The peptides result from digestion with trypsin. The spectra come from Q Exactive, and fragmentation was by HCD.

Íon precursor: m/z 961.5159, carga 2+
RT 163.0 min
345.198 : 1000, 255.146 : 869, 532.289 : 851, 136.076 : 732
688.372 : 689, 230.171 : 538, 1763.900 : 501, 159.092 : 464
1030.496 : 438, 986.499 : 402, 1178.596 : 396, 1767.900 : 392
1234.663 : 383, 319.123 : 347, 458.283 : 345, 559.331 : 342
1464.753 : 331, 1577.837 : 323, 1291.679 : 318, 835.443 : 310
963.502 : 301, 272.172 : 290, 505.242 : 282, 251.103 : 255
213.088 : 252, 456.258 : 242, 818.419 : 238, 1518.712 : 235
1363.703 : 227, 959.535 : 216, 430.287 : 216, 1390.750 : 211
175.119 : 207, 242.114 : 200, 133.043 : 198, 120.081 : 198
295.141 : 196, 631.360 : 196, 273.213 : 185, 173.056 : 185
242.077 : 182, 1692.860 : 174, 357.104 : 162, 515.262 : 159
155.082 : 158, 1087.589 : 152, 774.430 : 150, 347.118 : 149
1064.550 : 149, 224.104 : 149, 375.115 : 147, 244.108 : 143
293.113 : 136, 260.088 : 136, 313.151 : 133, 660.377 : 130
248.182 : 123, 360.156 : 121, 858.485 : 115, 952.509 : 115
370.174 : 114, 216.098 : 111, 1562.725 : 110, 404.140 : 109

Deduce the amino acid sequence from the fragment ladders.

Neutral precursor mass: 1921.017 Da, from m/z 961.5159 at charge 2+.

y ladder, read from the C-terminal end, beginning with water plus a proton (19.018):
y1 175.119: +156.101 = R
y2 272.172: +97.053 = P
y4 532.289: +260.117 = a gap that may be L/I + M(+15.99), or P + Y (this step gives no order)
y5 631.360: +99.071 = V
y7 858.485: +227.125 = a gap that may be A + R, or L/I + N, or Q + V (this step gives no order)
y8 959.535: +101.050 = T
y9 1087.589: +128.054 = Q
y10 1234.663: +147.074 = F
y11 1363.703: +129.040 = E
y12 1464.753: +101.050 = T
y13 1577.837: +113.084 = L/I
Mass difference, last y ion to MH+: 344.19 = D with the terminal +229.16

b ions: N-terminus first, starting mass one proton (1.007):
b1 345.198: +344.191 = D with the terminal +229.16
b2 458.283: +113.085 = L/I
b3 559.331: +101.048 = T
b4 688.372: +129.041 = E
b5 835.443: +147.071 = F
b6 963.502: +128.059 = Q
b7 1064.550: +101.048 = T
b8 1178.596: +114.046 = N
b9 1291.679: +113.083 = L/I
b10 1390.750: +99.071 = V

So far the sequence reads (tmt)-DLTEFQTNLV<gap 260.117>PR, with masses in place of the unread parts. I and L are not distinguished.

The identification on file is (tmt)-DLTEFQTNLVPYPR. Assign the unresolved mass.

Gap 260.117 -> PY (260.116)
The whole peptide comes to 1921.015 Da, against 1921.017 measured.

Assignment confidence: 99%
Peak labels: 175.119 = y1; 272.172 = y2; 532.289 = y4; 631.360 = y5; 858.485 = y7; 959.535 = y8; 1087.589 = y9; 1234.663 = y10; 1363.703 = y11; 1464.753 = y12; 1577.837 = y13; 345.198 = b1; 458.283 = b2; 559.331 = b3; 688.372 = b4; 835.443 = b5; 963.502 = b6; 1064.550 = b7; 1178.596 = b8; 1291.679 = b9; 1390.750 = b10; 255.146 = y2-NH3; 515.262 = y4-NH3; 430.287 = a2; 660.377 = a4; 952.509 = precursor-H2O^2; 216.098 = int TN; 120.081 = immonium F; 136.076 = immonium Y; 230.171 = whole tag